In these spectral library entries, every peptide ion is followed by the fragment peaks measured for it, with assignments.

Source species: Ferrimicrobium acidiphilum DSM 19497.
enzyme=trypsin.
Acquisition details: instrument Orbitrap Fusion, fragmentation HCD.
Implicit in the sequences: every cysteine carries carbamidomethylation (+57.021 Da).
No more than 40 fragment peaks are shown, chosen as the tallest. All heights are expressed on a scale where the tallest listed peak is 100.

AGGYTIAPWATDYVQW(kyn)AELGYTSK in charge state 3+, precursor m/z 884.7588
• 173.400,31
• 321.156,18
• 335.193,24 y3
• 545.276,39 b6-H2O
• 555.278,45 y5
• 563.283,26 b6
• 571.253,25 int PWATD
• 584.787,22 y10-H2O 2+
• 616.312,39 b7-H2O
• 634.323,31 b7
• 668.361,31 y6
• 797.405,66 y7
• 818.452,21
• 833.383,17
• 868.445,80 y8
• 904.440,19
• 940.500,24
• 961.454,25 y16 2+
• 990.033,19
• 1000.978,32 y17-H2O 2+
• 1009.985,80 y17 2+
• 1040.546,25
• 1045.496,34 y18 2+
• 1046.018,23
• 1058.520,100 y9
• 1103.514,27
• 1119.578,20
• 1151.542,21
• 1168.576,15 y10-H2O
• 1169.553,36 y10-NH3
• 1177.104,35
• 1186.578,96 y10
• 1204.569,40 b12
• 1212.121,21
• 1212.628,77
• 1285.641,38 y11
• 1367.641,28 b13
• 1448.703,25 y12
• 1466.689,17 b14
• 1664.789,20 y14
Match confidence: probable, 85%

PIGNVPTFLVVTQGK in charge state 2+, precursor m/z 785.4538
• 143.435,2
• 173.385,6
• 173.404,7
• 183.149,21 a2
• 192.648,2
• 204.133,3 y2
• 211.144,9 b2
• 268.166,4 b3
• 285.154,3 int IGN
• 337.186,3
• 339.204,3
• 365.183,4 b4-NH3
• 382.209,23 b4
• 433.241,13 y4
• 436.255,5
• 450.121,2
• 453.283,18 a5
• 459.262,4 int PTFL
• 464.253,10 b5-NH3
• 475.298,2
• 481.278,23 b5
• 532.310,8 y5
• 545.318,5 y10 2+
• 558.328,6 int PTFLV
• 583.220,2
• 631.380,6 y6
• 657.401,8 int PTFLVV
• 720.893,3
• 744.462,5 y7
• 891.502,3
• 939.535,3 b9
• 992.582,3 y9
• 1071.626,6 y10-H2O
• 1089.632,100 y10
• 1188.693,7 y11
• 1302.788,3
• 1359.762,21 y13
• 1472.840,3 y14
Match confidence: confident, 99%

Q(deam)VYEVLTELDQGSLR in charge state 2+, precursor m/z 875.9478
• 168.239,3
• 173.389,28
• 185.590,4
• 201.123,10 a2
• 211.110,5 b2-H2O
• 229.119,13 b2
• 231.097,4 int TE
• 245.427,4
• 245.688,4
• 257.852,3
• 263.140,4 int VY
• 265.119,4 int YE-CO
• 293.114,31 int YE
• 374.170,8 b3-H2O
• 392.183,25 b3
• 432.256,10 y4
• 493.225,5
• 503.217,15 b4-H2O
• 521.226,30 b4
• 560.318,25 y5
• 592.300,6 a5
• 602.284,6 b5-H2O
• 620.296,17 b5
• 675.345,21 y6
• 788.429,30 y7
• 917.473,41 y8
• 1018.520,80 y9
• 1063.510,8
• 1113.588,7 y10-H2O
• 1129.610,7
• 1130.613,13
• 1131.605,100 y10
• 1213.651,5 y11-NH3
• 1230.672,42 y11
• 1232.667,7
• 1359.713,17 y12
• 1522.776,10 y13
• 1523.770,17 y13 iso1
Match confidence: confident, 99%

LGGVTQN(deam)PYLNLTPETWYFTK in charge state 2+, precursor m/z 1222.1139
• 173.383,14
• 173.402,31
• 228.136,9 b3
• 248.161,6 y2
• 299.209,15 a4
• 327.202,7 b4
• 345.142,14 int TQN(deam)
• 395.232,12 y3
• 410.241,6 b5-H2O
• 428.253,5 b5
• 538.302,7 b6-H2O
• 556.311,10 b6
• 558.291,17 y4
• 653.328,11 b7-H2O
• 671.339,30 b7
• 744.374,14 y5
• 845.422,13 y6
• 887.463,5
• 931.463,9 b9
• 1044.545,11 b10
• 1071.519,100 y8
• 1129.547,5
• 1172.564,40 y9
• 1213.594,7 parent-NH3 2+
• 1271.678,7 b12
• 1285.651,20 y10
• 1287.631,8
• 1355.699,8 b13-NH3
• 1372.712,5 b13
• 1373.715,6 b13 iso1
• 1399.689,35 y11
• 1400.695,38 y11 iso1
• 1512.763,15 y12
• 1513.772,20 y12 iso1
• 1675.832,8 y13
• 1755.883,7 y14-NH3
• 1772.892,56 y14
• 1773.892,94 y14 iso1
• 1887.917,14 y15
• 1888.913,21 y15 iso1
Match confidence: confident, 99%

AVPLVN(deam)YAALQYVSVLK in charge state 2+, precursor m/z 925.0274
• 170.725,7
• 173.391,71
• 183.149,47 int PL-CO
• 211.144,66 int PL
• 251.937,9
• 310.212,33 int VPL
• 332.155,10
• 337.071,9
• 381.253,17 b4
• 425.241,51 int PLVN(deam)
• 446.299,26 y4
• 560.308,21
• 586.859,16
• 588.304,17 int PLVN(deam)Y
• 640.598,10
• 659.344,15 int PLVN(deam)YA
• 708.428,23 y6
• 731.366,11
• 836.493,34 y7
• 839.977,69 y15 2+
• 843.463,14
• 850.545,10
• 878.429,21
• 949.577,44 y8
• 1020.614,68 y9
• 1059.621,18
• 1077.628,23
• 1091.647,54 y10
• 1134.596,16
• 1254.717,47 y11
• 1262.598,11
• 1369.736,100 y12
• 1468.809,80 y13
• 1581.881,12 y14
• 1678.956,16 y15
Match confidence: confident, 99%